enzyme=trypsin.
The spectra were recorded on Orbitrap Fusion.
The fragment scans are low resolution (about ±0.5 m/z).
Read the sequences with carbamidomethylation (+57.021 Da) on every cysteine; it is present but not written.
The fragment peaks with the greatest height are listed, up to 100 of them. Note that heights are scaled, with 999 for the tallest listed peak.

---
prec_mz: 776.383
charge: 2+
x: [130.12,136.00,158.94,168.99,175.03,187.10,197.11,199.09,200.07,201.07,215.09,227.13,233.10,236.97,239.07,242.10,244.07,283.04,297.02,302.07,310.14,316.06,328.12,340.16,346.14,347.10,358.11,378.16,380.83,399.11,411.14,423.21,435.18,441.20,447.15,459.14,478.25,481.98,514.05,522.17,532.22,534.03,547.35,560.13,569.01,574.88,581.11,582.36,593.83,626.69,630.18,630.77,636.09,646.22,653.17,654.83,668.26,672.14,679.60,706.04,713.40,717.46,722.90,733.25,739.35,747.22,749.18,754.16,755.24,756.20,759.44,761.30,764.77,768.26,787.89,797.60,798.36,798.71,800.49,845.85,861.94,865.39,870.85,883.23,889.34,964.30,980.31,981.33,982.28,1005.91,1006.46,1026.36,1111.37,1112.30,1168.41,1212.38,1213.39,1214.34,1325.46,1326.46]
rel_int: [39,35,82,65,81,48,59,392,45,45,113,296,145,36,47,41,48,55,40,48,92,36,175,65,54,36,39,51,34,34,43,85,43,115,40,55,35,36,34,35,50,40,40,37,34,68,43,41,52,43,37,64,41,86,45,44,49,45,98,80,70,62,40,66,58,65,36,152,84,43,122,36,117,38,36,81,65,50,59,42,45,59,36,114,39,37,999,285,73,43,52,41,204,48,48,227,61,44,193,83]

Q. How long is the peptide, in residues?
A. Length: 13 residues.

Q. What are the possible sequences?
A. LILTMPETMSMER
Estimated confidence: very high

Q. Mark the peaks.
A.
- 980.31: y8
- 199.09: a2
- 227.13: b2
- 981.33: y8 iso1
- 1212.38: y10
- 1111.37: y9
- 1325.46: y11
- 754.16: y6
- 441.20: b4
- 883.23: y7
- 423.21: b4-18
- 755.24: y6 iso1
- 1326.46: y11 iso1
- 175.03: y1
- 798.36: b7
- 340.16: b3
- 1213.39: y10 iso1
- 1112.30: y9 iso1
- 653.17: y5
- 435.18: y3
- 522.17: y4

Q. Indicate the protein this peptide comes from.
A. Cysteine synthase (Tery_1235, Q116I9), residues 93 to 105.

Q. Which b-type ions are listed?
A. b2, b3, b4 and b7.

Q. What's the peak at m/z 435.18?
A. The peak at m/z 435.18 is y3: the last 3 residues (MER), charge 1+.

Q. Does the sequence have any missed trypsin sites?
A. Zero missed sites.